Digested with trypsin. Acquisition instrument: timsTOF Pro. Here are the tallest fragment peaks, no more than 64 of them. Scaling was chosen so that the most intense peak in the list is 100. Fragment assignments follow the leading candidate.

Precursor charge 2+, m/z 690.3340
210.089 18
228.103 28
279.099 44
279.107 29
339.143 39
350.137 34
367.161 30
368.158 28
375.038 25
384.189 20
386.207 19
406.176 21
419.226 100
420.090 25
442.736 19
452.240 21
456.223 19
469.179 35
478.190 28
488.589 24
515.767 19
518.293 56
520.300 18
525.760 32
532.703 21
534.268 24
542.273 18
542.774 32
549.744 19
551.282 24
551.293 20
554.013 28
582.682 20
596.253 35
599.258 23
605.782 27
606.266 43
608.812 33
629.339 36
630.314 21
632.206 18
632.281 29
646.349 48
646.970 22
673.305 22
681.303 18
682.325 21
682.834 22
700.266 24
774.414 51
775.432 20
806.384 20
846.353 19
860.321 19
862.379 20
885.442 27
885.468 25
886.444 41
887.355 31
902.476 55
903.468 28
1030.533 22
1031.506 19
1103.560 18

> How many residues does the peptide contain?
Its length is 12 residues.

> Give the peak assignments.
279.099 -> b2, 350.137 -> b3, 386.207 -> QVGT internal, 419.226 -> y4, 442.736 -> y8-H2O++, 456.223 -> AQQQ internal, 478.190 -> b4, 515.767 -> y9++, 518.293 -> y5, 542.273 -> y10-H2O++, 542.774 -> y10-NH3++, 551.282 -> y10++, 608.812 -> y11++, 646.349 -> y6, 774.414 -> y7, 862.379 -> b7, 885.442 -> y8-NH3, 902.476 -> y8, 1030.533 -> y9

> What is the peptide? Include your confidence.
YDAQQQQVGTNK
Certainty: 0.99
Other contenders: -

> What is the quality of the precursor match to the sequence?
Calculated m/z: 690.3311; error: +4.2 ppm.

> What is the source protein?
Prolow-density lipoprotein receptor-related protein 1 (LRP1, Q07954), residues 795 to 806.

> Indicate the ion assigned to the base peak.
The peak at m/z 419.226 belongs to y4, i.e. the last 4 residues (GTNK), charge 1+.